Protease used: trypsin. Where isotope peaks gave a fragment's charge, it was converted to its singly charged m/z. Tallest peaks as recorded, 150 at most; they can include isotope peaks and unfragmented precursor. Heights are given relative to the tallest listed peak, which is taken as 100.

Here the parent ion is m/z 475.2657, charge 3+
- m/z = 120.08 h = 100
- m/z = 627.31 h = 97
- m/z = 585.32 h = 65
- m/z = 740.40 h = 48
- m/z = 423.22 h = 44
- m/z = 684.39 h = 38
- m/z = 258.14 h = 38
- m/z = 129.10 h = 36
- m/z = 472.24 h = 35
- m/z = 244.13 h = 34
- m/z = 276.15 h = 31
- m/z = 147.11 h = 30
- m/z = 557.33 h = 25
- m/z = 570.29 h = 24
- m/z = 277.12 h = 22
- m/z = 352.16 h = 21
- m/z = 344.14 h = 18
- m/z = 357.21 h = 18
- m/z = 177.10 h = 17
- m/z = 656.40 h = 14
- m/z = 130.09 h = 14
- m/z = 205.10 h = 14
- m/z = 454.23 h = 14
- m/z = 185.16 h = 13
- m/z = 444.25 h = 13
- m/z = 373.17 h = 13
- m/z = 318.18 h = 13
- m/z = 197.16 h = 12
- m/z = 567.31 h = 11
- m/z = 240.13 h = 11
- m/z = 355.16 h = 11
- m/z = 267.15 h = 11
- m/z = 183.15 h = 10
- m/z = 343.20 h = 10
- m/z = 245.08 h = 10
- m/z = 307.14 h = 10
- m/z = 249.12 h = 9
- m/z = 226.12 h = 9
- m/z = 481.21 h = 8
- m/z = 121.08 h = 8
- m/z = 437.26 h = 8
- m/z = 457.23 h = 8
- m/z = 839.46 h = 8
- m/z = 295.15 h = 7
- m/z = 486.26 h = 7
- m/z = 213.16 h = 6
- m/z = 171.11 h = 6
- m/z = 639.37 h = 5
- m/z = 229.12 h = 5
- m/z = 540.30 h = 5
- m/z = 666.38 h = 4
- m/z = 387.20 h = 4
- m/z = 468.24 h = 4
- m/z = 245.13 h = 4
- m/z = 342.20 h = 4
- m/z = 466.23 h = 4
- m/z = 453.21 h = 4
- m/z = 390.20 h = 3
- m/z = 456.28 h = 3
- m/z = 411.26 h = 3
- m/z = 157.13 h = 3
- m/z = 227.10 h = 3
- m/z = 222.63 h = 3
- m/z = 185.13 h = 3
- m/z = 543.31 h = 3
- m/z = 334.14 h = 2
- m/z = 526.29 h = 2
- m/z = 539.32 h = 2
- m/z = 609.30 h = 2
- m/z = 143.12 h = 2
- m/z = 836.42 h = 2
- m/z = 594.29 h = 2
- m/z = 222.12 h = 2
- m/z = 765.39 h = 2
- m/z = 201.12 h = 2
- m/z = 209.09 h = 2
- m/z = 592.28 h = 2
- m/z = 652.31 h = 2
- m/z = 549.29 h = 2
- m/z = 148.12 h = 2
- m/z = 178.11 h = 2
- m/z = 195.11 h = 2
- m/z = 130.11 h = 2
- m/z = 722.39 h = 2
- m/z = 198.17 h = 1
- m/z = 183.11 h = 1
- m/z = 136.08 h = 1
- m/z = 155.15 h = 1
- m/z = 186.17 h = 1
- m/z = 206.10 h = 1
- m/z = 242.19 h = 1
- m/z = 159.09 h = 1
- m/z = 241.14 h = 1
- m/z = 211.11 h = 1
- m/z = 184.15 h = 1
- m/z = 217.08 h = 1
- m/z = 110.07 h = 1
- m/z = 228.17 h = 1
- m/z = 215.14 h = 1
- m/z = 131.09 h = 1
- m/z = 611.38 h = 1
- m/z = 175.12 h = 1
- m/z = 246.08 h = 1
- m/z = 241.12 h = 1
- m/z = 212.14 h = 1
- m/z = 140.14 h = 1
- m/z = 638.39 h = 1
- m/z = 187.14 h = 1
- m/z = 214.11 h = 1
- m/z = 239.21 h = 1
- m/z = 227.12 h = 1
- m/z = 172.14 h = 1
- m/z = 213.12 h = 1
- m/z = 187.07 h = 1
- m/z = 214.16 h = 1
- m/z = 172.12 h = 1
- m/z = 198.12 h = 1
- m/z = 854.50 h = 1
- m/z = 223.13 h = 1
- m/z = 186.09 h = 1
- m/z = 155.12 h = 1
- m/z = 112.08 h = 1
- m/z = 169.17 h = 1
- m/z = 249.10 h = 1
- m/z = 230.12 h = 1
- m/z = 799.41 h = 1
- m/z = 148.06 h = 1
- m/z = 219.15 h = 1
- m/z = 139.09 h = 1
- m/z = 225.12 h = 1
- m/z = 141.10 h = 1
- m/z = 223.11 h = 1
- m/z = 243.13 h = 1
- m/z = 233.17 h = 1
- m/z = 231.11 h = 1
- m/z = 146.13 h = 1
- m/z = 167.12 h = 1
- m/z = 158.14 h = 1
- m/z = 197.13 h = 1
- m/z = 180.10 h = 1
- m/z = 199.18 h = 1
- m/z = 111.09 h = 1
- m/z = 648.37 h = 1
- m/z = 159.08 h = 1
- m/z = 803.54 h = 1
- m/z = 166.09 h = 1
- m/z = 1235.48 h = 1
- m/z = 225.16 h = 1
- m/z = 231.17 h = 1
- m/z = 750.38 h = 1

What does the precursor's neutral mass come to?
First m/z − 1.00728, then × 3: 1422.775 Da.

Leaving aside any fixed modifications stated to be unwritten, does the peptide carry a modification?
Modifications to report: none.

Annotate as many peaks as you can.
mz,ion
120.08,imm(F)
121.08,imm(F) 13C
129.10,y1-H2O
130.09,y1-NH3
130.11,y1-H2O 13C
131.09,y1-NH3 13C
143.12,internal IG-CO
147.11,y1
148.12,y1 13C
171.11,internal IG
172.12,internal IG 13C
177.10,internal GF-CO
178.11,internal GF-CO 13C
185.16,internal VL-CO
186.17,internal VL-CO 13C
201.12,internal EV-CO
205.10,internal GF
206.10,internal GF 13C
211.11,internal EV-H2O
213.16,internal VL
214.16,internal VL 13C
217.08,internal DE-CO
226.12,b2-H2O
227.10,b2-NH3
227.12,b2-H2O 13C
229.12,internal EV
230.12,internal EV 13C
244.13,b2
245.08,internal DE
245.13,b2 13C
246.08,internal DE 13C
249.12,internal FE-CO
258.14,y2-H2O
267.15,internal FF-CO
276.15,y2
277.12,internal FE
295.15,internal FF
318.18,internal IGF
342.20,internal EVL
344.14,internal DEV
352.16,internal GFF
355.16,b3-H2O
373.17,b3
423.22,y3
444.25,a4
454.23,b4-H2O
457.23,internal DEVL
472.24,b4
481.21,internal GFFE
557.33,a5
567.31,b5-H2O
570.29,y4
585.32,b5
609.30,y5-H2O
627.31,y5
656.40,a6
666.38,b6-H2O
684.39,b6
722.39,y6-H2O
740.40,y6
839.46,y7
854.50,b8

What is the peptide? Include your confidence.
1. KDEVLVIGFFEK, probability 99%

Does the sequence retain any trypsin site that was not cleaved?
Missed cleavage count: 1; located after K1.

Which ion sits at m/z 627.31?
The ion at m/z 627.31 is y5, corresponding to the last 5 residues (GFFEK), charge 1+.

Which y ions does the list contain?
y1, y2, y3, y4, y5, y6 and y7.